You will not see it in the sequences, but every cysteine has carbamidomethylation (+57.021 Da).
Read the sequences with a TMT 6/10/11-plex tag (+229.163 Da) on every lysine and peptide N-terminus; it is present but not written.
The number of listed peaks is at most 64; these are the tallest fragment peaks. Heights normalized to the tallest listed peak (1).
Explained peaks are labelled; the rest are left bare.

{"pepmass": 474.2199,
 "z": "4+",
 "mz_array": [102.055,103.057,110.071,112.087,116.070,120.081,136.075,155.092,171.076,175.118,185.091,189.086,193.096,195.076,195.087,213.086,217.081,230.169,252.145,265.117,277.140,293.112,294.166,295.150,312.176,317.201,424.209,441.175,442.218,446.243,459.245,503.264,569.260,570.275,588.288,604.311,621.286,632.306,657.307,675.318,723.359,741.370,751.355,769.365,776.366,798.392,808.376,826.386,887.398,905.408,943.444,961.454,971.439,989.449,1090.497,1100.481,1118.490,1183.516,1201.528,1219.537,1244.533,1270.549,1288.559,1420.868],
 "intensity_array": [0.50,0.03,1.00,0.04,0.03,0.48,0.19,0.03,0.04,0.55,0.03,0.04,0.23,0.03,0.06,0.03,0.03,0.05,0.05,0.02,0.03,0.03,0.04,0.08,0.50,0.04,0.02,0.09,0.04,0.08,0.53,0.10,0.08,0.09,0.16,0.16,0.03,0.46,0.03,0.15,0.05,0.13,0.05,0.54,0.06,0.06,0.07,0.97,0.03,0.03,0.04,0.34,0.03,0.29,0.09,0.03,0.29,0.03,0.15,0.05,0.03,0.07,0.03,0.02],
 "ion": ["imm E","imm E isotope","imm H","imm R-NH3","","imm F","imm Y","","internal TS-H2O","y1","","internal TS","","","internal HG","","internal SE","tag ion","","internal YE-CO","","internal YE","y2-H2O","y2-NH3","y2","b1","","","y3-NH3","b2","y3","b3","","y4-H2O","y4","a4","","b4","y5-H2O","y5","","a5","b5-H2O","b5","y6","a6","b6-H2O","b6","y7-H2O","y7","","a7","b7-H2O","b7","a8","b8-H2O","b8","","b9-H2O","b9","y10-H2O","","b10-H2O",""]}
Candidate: SEGEHGYETSEFHR, 99%
Elemental formula: C78[13C]4H117N22[15N]O29 | Share of listed intensity explained: 91% | Cleavages seen: 13 of 13 | Source protein: SHSP domain-containing protein (NEMVEDRAFT_v1g129111, A7SRS3) | Protein positions: 38-51 | Protein's organism: Nematostella vectensis | Measured neutral mass: 1892.850 Da | Order not fixed by the main ion series: none

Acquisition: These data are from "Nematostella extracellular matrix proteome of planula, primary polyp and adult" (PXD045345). Material from Nematostella vectensis was analysed. Conditions of this sample: material: decellularized mesoglea (extracellular matrix). The proteins had been digested by trypsin. Note that the instrument was Q Exactive.